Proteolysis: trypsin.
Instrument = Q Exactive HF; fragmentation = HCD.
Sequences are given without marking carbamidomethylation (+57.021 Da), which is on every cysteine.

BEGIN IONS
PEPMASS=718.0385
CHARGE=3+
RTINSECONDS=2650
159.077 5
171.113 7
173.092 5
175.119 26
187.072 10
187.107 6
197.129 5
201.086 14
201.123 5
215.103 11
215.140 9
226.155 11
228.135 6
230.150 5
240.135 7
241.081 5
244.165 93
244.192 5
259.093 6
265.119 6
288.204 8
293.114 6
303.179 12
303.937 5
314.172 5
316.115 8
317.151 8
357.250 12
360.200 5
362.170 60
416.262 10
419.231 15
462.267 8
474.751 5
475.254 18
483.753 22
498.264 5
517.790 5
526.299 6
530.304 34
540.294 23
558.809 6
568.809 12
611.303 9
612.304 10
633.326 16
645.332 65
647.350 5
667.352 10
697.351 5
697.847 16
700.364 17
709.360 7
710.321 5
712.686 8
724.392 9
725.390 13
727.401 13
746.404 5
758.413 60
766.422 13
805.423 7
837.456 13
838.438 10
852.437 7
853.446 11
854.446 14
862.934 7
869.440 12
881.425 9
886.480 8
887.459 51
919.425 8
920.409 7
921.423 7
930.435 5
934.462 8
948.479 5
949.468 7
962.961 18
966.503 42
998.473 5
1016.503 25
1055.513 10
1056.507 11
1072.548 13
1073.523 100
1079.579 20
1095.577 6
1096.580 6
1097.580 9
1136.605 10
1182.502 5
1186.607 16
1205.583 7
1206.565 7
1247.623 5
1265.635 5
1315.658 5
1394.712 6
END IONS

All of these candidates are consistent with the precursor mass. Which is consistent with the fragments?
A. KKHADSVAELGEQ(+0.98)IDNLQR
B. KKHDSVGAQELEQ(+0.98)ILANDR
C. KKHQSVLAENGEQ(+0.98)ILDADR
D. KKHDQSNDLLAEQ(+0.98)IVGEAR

Option A, KKHADSVAELGEQ(+0.98)IDNLQR.

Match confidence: high
Assignments: 175.119 -> y1 +R, 303.179 -> y2 +Q, 416.262 -> y3 +L, 530.304 -> y4 +N, 645.332 -> y5 +D, 758.413 -> y6 +I, 887.459 -> y7 +Q(+0.98), 1016.503 -> y8 +E, 1073.523 -> y9 +G, 1186.607 -> y10 +L, 1315.658 -> y11 +E, 667.352 -> b6, 766.422 -> b7 +V, 837.456 -> b8 +A, 419.231 -> b8++, 966.503 -> b9 +E, 483.753 -> b9++, 1079.579 -> b10 +L, 540.294 -> b10++, 1136.605 -> b11 +G, 568.809 -> b11++, 1265.635 -> b12 +E, 633.326 -> b12++, 1394.712 -> b13 +Q(+0.98), 697.847 -> b13++, 869.440 -> y7-H2O, 1055.513 -> y9-H2O, 1056.507 -> y9-NH3, 948.479 -> b9-H2O, 949.468 -> b9-NH3, 474.751 -> b9-H2O++, 1247.623 -> b12-H2O, 159.077 -> internal AD-CO, 171.113 -> internal VA, 173.092 -> internal AE-CO, 187.072 -> internal AD, 187.107 -> internal SV, 201.086 -> internal AE, 228.135 -> internal NL, 241.081 -> internal EQ(+0.98)-H2O, 259.093 -> internal EQ(+0.98), 314.172 -> internal AEL, 316.115 -> internal GEQ(+0.98)